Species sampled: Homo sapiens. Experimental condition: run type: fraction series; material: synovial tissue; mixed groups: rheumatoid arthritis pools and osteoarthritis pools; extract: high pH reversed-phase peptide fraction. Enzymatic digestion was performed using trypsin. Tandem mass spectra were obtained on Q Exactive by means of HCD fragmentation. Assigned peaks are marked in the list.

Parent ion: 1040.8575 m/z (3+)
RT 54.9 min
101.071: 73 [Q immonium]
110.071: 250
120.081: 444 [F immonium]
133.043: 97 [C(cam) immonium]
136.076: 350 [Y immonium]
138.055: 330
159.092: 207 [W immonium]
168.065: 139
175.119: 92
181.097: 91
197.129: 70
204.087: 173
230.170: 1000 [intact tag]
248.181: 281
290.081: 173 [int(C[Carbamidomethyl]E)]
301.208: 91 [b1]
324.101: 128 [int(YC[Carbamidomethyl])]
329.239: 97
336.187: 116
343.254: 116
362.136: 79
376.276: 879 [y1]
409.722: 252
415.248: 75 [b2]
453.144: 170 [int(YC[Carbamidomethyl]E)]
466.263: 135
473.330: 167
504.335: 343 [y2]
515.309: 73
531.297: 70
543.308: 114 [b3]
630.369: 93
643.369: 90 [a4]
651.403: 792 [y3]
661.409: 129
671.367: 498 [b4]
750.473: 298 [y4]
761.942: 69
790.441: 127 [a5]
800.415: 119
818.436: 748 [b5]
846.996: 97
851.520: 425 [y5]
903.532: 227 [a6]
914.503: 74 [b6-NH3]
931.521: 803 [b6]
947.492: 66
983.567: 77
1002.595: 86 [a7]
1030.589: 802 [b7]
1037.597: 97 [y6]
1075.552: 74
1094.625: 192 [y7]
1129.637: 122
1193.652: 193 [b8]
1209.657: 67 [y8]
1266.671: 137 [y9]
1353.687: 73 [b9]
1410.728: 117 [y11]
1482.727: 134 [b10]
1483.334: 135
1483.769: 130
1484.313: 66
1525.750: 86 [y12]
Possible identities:
1) [TMT6plex]-ANQQFLVYC[Carbamidomethyl]EIDGSGN[Deamidated]GWTVFQK[TMT6plex]: 98%
Modifications: a TMT 6/10/11-plex tag on the N-terminus, carbamidomethylation on C9, deamidation on N16 and a TMT 6/10/11-plex tag on K23 | Theoretical neutral mass: 3119.5428 Da | Error: +2.5 ppm | Share of listed intensity explained: 73% | Cleavages seen: 21 of 22 | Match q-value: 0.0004 | Residues whose order the peaks leave open: G13-S14